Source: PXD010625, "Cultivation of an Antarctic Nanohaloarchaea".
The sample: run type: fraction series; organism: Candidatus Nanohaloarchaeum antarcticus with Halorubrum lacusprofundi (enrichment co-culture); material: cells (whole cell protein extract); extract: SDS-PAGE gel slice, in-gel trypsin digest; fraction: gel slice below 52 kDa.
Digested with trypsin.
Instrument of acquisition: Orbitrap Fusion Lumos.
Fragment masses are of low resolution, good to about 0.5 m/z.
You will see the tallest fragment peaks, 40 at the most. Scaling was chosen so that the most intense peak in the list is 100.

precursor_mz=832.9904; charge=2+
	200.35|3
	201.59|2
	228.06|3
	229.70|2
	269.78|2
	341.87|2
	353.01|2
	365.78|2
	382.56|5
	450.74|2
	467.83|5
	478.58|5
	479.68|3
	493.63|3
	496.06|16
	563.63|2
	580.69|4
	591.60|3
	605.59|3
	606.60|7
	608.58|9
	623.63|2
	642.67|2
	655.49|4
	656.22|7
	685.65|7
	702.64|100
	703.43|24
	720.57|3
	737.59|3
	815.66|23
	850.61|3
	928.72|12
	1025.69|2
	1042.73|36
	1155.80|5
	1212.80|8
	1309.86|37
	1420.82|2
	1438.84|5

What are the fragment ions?
y6+: 702.64
y7+ +I: 815.66
y8+ +L: 928.72
y9+ +N: 1042.73
y10+ +I: 1155.80
y11+ +G: 1212.80
y12+ +P: 1309.86
y12++: 655.49
y13+ +E: 1438.84
b6+: 623.63
b7+ +N: 737.59
b8+ +L: 850.61
y9-NH3+: 1025.69
y13-H2O+: 1420.82
b7-NH3+: 720.57

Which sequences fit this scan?
* LLEPGINLIPPFVSR (very strong, 99%)

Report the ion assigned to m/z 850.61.
Peak m/z 850.61 -> b8+: the first 8 residues (LLEPGINL), charge 1+.